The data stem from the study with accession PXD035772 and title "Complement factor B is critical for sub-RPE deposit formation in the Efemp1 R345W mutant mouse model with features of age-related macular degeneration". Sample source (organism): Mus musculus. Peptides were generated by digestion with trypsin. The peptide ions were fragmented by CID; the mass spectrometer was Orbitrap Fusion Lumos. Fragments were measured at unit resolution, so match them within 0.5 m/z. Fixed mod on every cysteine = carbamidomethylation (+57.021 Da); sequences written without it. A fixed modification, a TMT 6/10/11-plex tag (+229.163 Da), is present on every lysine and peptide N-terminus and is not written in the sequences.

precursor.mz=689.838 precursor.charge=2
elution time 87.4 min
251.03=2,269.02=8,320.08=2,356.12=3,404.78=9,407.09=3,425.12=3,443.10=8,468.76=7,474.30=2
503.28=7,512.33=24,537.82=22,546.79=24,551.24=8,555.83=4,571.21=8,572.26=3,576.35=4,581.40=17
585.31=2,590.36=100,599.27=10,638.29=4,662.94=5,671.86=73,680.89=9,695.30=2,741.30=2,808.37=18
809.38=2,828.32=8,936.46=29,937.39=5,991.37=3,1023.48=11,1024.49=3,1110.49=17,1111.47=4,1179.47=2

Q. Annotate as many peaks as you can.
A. 269.02 is y2, 356.12 is y3, 443.10 is y4, 571.21 is y5, 741.30 is y7, 828.32 is y8, 991.37 is y9, 551.24 is b3, 638.29 is b4, 695.30 is b5, 808.37 is b6, 936.46 is b7, 1023.48 is b8, 1110.49 is b9, 251.03 is y2-H2O, 425.12 is y4-H2O, 1179.47 is b10-H2O, 680.89 is precursor-H2O++, 572.26 is y5 M+1, 809.38 is b6 M+1, 937.39 is b7 M+1, 1024.49 is b8 M+1, 1111.47 is b9 M+1

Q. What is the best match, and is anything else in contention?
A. SAYSGLQSSSY
Confidence: 99%

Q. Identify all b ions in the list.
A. b3, b4, b5, b6, b7, b8 and b9.

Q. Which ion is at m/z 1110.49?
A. m/z 1110.49 is labelled b9, which refers to the first 9 residues (SAYSGLQSS), charge 1+.